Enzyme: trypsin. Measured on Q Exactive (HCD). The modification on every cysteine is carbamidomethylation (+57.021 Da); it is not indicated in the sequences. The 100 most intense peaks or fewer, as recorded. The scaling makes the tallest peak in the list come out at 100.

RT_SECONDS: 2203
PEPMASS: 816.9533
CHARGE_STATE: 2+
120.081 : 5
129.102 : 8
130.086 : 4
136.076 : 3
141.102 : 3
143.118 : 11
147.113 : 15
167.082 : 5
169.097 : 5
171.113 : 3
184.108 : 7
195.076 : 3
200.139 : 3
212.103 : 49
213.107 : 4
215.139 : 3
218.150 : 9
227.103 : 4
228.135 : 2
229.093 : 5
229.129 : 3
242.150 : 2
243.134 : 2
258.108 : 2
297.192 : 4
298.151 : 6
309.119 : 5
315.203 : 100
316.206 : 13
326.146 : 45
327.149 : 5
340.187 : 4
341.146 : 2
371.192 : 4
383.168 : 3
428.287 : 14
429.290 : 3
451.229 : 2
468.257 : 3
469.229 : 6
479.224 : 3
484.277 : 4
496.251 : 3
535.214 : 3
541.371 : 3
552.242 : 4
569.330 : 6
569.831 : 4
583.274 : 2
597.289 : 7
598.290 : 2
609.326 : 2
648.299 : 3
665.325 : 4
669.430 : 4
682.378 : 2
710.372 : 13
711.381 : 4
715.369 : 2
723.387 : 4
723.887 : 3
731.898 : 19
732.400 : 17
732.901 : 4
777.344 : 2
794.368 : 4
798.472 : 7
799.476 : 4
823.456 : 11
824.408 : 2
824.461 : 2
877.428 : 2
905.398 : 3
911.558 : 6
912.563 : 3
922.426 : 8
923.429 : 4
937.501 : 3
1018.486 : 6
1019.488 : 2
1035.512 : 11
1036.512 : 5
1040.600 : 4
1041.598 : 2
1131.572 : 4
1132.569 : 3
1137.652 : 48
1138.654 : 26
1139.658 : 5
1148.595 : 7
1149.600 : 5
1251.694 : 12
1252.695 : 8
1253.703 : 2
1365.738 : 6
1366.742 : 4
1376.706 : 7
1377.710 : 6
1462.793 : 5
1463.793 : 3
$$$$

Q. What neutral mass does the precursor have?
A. 1631.892 Da; that is (m/z − 1.00728) times 2.

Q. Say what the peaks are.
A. 147.113 y1, 218.150 y2, 315.203 y3, 428.287 y4, 541.371 y5, 669.430 y6, 798.472 y7, 911.558 y8, 1040.600 y9, 1137.652 y10, 569.330 y10++, 1251.694 y11, 1365.738 y12, 1462.793 y13, 731.898 y13++, 171.113 b2, 496.251 b5, 129.102 y1-H2O, 130.086 y1-NH3, 200.139 y2-H2O, 297.192 y3-H2O, 723.387 y13-NH3++, 479.224 b5-NH3, 143.118 a2, 468.257 a5, 141.102 int PA-CO, 169.097 int PA, 184.108 int PN-CO, 212.103 int PN, 215.139 int EL-CO, 227.103 int PE, 229.093 int NN, 242.150 int QI, 243.134 int EL, 258.108 int EQ, 326.146 int PNN, 340.187 int PEL, 341.146 int NPE, 371.192 int LEQ, 469.229 int PELE, 484.277 int LEQI, 552.242 int PNNPE, 597.289 int PELEQ, 665.325 int PNNPEL, 710.372 int PELEQI, 213.107 int PN iso1, 316.206 y3 iso1, 327.149 int PNN iso1, 429.290 y4 iso1, 569.831 y10++ iso1, 598.290 int PELEQ iso1, 711.381 int PELEQI iso1, 723.887 y13-NH3++ iso1, 732.400 y13++ iso1, 732.901 y13++ iso2, 799.476 y7 iso1, 912.563 y8 iso1, 1041.598 y9 iso1, 1138.654 y10 iso1, 1139.658 y10 iso2, 1252.695 y11 iso1, 1253.703 y11 iso2, 1366.742 y12 iso1, 1463.793 y13 iso1

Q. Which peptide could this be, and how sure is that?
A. GIPNNPELEQIIPAK (confident)

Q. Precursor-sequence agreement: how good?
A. Against the calculated m/z of 816.9514, the error is +2.3 ppm.